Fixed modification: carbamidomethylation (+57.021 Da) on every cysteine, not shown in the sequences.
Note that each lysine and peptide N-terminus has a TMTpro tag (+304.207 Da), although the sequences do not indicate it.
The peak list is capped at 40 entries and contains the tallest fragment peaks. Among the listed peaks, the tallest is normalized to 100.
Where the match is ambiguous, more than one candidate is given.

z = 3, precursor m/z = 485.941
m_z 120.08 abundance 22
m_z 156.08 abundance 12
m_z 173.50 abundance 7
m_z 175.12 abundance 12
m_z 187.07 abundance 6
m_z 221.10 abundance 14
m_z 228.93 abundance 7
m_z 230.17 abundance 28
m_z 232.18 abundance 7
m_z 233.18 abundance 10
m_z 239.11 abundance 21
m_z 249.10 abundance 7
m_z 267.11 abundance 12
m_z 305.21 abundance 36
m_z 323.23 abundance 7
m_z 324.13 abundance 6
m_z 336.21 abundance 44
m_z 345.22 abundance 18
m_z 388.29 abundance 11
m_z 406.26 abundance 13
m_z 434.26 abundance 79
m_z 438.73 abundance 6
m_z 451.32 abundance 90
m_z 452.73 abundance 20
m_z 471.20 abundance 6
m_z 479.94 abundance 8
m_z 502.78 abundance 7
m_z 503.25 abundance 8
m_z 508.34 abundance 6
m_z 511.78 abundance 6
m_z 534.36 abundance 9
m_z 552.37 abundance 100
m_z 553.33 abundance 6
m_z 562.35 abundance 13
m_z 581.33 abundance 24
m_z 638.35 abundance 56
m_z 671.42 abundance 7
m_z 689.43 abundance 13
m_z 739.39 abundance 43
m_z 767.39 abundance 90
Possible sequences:
  EFGEHTK | 0.99
Elemental formula: C53[13C]14H104N12[15N]4O19 | Explained intensity: 86% | Taxon: Rattus norvegicus | Measured neutral mass: 1454.801 Da
Matched peaks: 552.37 is y2; 451.32 is y1; 767.39 is b4; 434.26 is b1; 638.35 is b3; 336.21 is y3-H2O^2; 739.39 is a4; 305.21 is tag ion; 581.33 is b2; 120.08 is F immonium; 239.11 is internal-HT; 452.73 is b5^2; 345.22 is y3^2; 221.10 is internal-HT-H2O; 689.43 is y3; 406.26 is a1; 267.11 is internal-EH; 534.36 is y2-H2O; 503.25 is b6^2; 479.94 is precursor-H2O^3; 502.78 is y6-H2O^2; 671.42 is y3-H2O; 249.10 is internal-EH-H2O; 324.13 is internal-GEH; 187.07 is internal-GE; 471.20 is internal-FGEH; 511.78 is y6^2; 553.33 is a2

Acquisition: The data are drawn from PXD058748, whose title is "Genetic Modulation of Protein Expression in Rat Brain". The sample material stems from Rattus norvegicus. Digested with trypsin. Instrument used: Orbitrap Fusion. Fragmentation used: HCD.